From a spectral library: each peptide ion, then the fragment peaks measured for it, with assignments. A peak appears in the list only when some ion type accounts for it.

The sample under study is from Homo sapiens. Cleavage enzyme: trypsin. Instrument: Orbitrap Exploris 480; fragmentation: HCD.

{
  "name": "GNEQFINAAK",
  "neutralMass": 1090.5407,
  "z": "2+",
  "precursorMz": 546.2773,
  "Mz": [120.081,130.086,147.113,155.045,172.072,218.150,258.108,283.104,284.088,289.187,301.115,386.204,403.230,412.147,516.314,663.383,774.415,791.440,920.484],
  "intensity": [0.26,0.17,0.41,0.45,0.46,0.21,0.11,0.10,0.25,0.24,0.18,0.10,0.57,0.12,0.72,1.00,0.21,0.44,0.37],
  "label": ["imm. F","y1-NH3","y1","b2-NH3","b2","y2","internal EQ","b3-H2O","b3-NH3","y3","b3","y4-NH3","y4","b4-NH3","y5","y6","y7-NH3","y7","y8"]
}
Conf.: confident, 99%